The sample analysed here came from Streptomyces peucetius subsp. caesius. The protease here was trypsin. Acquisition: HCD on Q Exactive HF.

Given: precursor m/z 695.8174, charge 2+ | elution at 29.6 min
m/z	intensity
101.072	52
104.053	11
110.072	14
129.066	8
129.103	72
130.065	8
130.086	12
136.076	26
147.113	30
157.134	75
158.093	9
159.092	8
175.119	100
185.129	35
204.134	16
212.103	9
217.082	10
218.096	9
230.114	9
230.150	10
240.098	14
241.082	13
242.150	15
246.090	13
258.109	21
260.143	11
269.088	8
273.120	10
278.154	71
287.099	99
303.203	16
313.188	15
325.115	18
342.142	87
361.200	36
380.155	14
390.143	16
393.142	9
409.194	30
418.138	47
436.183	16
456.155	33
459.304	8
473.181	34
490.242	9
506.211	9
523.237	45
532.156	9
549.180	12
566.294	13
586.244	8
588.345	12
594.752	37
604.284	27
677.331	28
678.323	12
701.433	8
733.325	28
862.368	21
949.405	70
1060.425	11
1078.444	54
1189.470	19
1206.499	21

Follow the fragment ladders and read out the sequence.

The precursor ion (m/z 695.8174, charge 2+) has a neutral mass of 1389.620 Da.

y series from the C-terminal end, starting value H2O + H+ (19.018):
y1 175.119: +156.101 = R
y2 361.200: +186.081 = W
y3 490.242: +129.042 = E
y4 604.284: +114.042 = N
y5 733.325: +129.041 = E
y6 862.368: +129.043 = E
y7 949.405: +87.037 = S
y8 1078.444: +129.039 = E
y9 1206.499: +128.055 = Q
Subtracting the last y ion from MH+: 184.13 = perhaps A + L/I (order unknown)

b series, reading in from the N-terminus, initial value a proton (1.007):
b2 185.129: +184.122 = perhaps A + L/I (order unknown)
b3 313.188: +128.059 = Q

So far the sequence reads <gap 184.122>QESEENEWR, with masses in place of the unread parts.

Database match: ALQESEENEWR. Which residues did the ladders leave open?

184.122: AL, 184.121 by calculation
Whole peptide: calculated 1389.616 Da, measured 1389.620.

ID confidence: very high, 99%
Peak annotations:
m/z 175.119: y1
m/z 361.200: y2
m/z 490.242: y3
m/z 604.284: y4
m/z 733.325: y5
m/z 862.368: y6
m/z 949.405: y7
m/z 1078.444: y8
m/z 1206.499: y9
m/z 185.129: b2
m/z 313.188: b3
m/z 158.093: y1-NH3
m/z 1060.425: y8-H2O
m/z 1189.470: y9-NH3
m/z 594.752: y9-H2O^2+
m/z 157.134: a2
m/z 101.072: Q immonium
m/z 159.092: W immonium